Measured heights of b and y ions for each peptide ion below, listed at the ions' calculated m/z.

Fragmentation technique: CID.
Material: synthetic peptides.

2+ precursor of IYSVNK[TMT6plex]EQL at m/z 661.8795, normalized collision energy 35
260.160 20 y2
277.155 30 b2
364.187 30 b3
389.203 20 y3
430.756 10 y5²⁺
463.255 20 b4
467.782 30 b6²⁺
480.290 40 y6²⁺
523.806 150 y7²⁺
532.303 30 b7²⁺
577.298 60 b5
596.332 999 b8²⁺
605.337 689 y8²⁺
746.461 30 y4
860.504 130 y5
934.556 90 b6
959.572 40 y6
1046.604 90 y7
1063.599 70 b7

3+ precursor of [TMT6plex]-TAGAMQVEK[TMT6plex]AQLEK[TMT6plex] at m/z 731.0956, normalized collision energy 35
331.218 60 b1
373.734 10 y4²⁺
376.276 270 y1
402.255 40 b2
459.276 40 b3
505.318 100 y2
530.314 90 b4
587.882 220 y6²⁺
618.402 120 y3
652.403 110 y7²⁺
661.354 70 b5
687.894 280 b9²⁺
701.937 120 y8²⁺
723.413 70 b10²⁺
746.461 70 y4
765.966 30 y9²⁺
787.442 240 b11²⁺
789.413 90 b6
817.498 150 y5
831.487 70 y10²⁺
843.984 100 b12²⁺
867.005 40 y11²⁺
888.481 60 b7
895.516 170 y12²⁺
908.506 230 b13²⁺
931.034 240 y13²⁺
1017.524 999 b8
1174.756 30 y6
1303.799 80 y7

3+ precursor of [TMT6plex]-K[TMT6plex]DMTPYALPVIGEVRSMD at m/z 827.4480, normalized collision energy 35
352.117 154 y3
417.251 38 b3²⁺
467.775 115 b4²⁺
551.782 77 y10²⁺
597.833 346 b6²⁺
607.287 115 y5
608.324 38 y11²⁺
633.352 999 b7²⁺
689.894 768 b8²⁺
702.455 38 b2
736.329 38 y6
738.420 77 b9²⁺
773.900 154 y14²⁺
787.954 154 b10²⁺
793.351 192 y7
906.435 192 y8
934.543 77 b4
937.529 77 b13²⁺
987.063 38 b14²⁺
1005.503 38 y9
1102.556 615 y10
1215.640 38 y11
1265.696 38 b7
1378.781 115 b8